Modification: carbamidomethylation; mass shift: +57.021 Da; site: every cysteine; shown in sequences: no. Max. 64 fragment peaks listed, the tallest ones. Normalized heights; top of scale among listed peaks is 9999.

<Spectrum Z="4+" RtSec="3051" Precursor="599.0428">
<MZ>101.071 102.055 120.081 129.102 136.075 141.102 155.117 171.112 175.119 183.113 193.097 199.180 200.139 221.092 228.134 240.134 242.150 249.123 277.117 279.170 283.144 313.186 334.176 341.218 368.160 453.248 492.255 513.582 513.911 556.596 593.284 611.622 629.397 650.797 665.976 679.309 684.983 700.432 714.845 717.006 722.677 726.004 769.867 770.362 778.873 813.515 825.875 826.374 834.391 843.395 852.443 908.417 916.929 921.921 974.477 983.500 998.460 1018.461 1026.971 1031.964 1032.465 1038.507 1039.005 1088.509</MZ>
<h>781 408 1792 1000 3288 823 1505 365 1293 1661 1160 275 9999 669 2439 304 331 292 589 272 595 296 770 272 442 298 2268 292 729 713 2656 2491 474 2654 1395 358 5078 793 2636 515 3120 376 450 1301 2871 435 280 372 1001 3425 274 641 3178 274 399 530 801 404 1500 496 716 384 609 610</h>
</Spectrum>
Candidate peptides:
- NIIGYFEQKDSDNYRVFER	near certain, 99%
Modifications: none | Theoretical neutral mass: 2392.1448 Da | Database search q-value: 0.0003 | Precursor neutral mass: 2392.142 Da
Marked peaks: a2 = 200.139 | y16 3+ = 684.983 | y13 2+ = 843.395 | immonium Y = 136.075 | y14 2+ = 916.929 | y17 3+ = 722.677 | y12 2+ = 778.873 | y9 2+ = 593.284 | y10 2+ = 650.797 | y11 2+ = 714.845 | y14 3+ = 611.622 | b2 = 228.134 | y7 2+ = 492.255 | immonium F = 120.081 | y16 2+ = 1026.971 | y15 3+ = 665.976 | y12-NH3 2+ = 770.362 | y1 = 175.119 | internal-GY-CO = 193.097 | y13-H2O 2+ = 834.391 | y15 2+ = 998.460 | immonium Q = 101.071 | internal-IGY = 334.176 | internal-GY = 221.092 | y14-NH3 2+ = 908.417 | internal-FE = 277.117 | y7 = 983.500 | y12-H2O 2+ = 769.867 | internal-GYF = 368.160 | immonium E = 102.055 | y16-NH3 2+ = 1018.461 | internal-IG = 171.112 | internal-FE-CO = 249.123 | b3 = 341.218

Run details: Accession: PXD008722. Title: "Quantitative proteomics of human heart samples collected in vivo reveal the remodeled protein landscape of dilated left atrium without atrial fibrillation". The sample is from Homo sapiens. Recorded for this sample: material: right atrium biopsy; clinical group: mitral valve regurgitation; fraction: 12. Protease: trypsin. Run on Q Exactive, fragmented with HCD.